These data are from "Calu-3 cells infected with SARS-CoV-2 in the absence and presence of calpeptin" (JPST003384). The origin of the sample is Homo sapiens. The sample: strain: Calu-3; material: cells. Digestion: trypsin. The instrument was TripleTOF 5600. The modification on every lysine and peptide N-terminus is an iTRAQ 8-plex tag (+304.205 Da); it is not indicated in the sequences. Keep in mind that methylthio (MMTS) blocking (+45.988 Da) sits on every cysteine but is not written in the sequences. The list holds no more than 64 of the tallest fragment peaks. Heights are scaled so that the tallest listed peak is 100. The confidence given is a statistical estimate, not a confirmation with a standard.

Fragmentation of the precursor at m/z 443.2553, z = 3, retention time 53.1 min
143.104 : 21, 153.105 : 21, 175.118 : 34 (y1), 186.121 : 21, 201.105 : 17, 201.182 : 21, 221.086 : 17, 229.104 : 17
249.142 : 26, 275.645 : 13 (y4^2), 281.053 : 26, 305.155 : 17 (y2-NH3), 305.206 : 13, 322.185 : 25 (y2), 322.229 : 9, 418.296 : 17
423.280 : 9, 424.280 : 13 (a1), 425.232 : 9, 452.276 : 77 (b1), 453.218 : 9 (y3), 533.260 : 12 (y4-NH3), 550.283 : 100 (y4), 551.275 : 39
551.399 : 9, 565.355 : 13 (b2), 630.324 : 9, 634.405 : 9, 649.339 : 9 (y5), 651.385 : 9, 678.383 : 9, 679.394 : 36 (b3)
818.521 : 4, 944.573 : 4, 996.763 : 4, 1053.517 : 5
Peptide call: FLNVPMFR (99%)
Modifications: only the fixed ones; Elemental formula: C56[13C]7H98N15[15N]O13S; Theoretical neutral mass: 1326.7425 Da; Mass error: +1.2 ppm; Matched intensity: 51%; Bond coverage: 7 of 7; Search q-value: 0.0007; Species: Homo sapiens; Observed mass: 1326.744 Da; Residues whose order the peaks leave open: none